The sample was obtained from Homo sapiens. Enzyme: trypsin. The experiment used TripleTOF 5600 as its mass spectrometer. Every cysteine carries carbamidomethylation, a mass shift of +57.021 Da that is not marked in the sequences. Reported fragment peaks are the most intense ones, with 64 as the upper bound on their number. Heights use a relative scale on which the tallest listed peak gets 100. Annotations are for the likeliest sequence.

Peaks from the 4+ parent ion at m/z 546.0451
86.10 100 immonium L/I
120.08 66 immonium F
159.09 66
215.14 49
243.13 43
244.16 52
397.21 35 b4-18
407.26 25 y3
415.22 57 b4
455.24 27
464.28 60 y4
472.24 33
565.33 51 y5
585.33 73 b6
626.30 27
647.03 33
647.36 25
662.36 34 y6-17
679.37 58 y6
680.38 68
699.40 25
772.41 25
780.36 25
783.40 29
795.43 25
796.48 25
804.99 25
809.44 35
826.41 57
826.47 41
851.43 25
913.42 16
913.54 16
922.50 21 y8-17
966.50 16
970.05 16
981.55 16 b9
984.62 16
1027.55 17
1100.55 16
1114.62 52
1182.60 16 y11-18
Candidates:
* TAIELGPLWSSSLFNTGFLK (fairly high, 85%)
PTMs: none
Elemental formula: C103H157N23O29
Calculated mass: 2180.1518 Da
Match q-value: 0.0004
Protein: tRNA (guanine(27)-N(2))-dimethyltransferase (TRMT1L, Q7Z2T5)
Position in protein: 523-542
Organism: Homo sapiens
Measured neutral mass: 2180.151 Da